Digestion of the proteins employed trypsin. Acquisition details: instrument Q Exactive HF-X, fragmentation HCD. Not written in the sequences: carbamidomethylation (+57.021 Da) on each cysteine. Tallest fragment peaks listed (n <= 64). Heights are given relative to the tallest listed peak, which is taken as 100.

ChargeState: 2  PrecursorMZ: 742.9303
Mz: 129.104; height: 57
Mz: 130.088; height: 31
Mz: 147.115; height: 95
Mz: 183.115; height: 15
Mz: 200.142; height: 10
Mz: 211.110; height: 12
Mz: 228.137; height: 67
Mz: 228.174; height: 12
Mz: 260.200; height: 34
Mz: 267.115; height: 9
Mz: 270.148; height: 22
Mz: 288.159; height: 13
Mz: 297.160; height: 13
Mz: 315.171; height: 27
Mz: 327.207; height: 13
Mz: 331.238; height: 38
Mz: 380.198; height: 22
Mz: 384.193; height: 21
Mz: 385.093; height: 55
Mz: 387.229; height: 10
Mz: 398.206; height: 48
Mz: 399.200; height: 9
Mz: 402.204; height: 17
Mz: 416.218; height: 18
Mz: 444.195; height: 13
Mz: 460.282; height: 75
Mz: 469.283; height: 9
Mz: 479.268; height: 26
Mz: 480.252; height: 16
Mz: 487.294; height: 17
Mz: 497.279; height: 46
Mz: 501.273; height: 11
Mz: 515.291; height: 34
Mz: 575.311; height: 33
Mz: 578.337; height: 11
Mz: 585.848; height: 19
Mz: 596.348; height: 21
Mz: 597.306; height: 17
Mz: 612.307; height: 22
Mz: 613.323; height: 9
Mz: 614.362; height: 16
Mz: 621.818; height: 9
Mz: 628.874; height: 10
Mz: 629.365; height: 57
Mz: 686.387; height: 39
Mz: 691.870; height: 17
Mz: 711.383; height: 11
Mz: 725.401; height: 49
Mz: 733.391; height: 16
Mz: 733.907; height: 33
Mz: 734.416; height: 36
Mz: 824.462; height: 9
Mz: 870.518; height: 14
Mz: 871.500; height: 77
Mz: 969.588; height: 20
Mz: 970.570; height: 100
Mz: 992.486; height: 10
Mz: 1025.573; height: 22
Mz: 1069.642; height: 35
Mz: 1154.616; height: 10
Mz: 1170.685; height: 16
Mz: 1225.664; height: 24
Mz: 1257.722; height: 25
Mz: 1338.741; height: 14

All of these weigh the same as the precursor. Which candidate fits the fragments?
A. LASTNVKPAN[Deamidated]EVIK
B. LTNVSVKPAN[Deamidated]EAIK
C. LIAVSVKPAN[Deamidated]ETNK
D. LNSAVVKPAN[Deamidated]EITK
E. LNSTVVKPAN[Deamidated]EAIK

Answer: E (LNSTVVKPAN[Deamidated]EAIK). Per candidate, the matched b and y ions number 6 for A, 15 for B, 4 for C, 9 for D and 22 for E.

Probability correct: 99%
Fragment ions: y(1)-H2O = 129.104; y(1)-NH3 = 130.088; y(1) = 147.115; a(2) = 200.142; b(2)-NH3 = 211.110; b(2) = 228.137; VK internal = 228.174; y(2) = 260.200; STV-H2O internal = 270.148; STV internal = 288.159; b(3)-H2O = 297.160; b(3) = 315.171; y(3) = 331.238; STVV internal = 387.229; b(4)-H2O = 398.206; NSTV internal = 402.204; b(4) = 416.218; y(4) = 460.282; a(5) = 487.294; b(5)-H2O = 497.279; b(5) = 515.291; y(5) = 575.311; y(11)++ = 585.848; b(6)-H2O = 596.348; b(6) = 614.362; y(12)++ = 629.365; y(13)++ = 686.387; p-NH3++ = 734.416; y(8) = 871.500; y(9) = 970.570; b(10) = 1025.573; y(10) = 1069.642; b(11) = 1154.616; y(11) = 1170.685; b(12) = 1225.664; y(12) = 1257.722; b(13) = 1338.741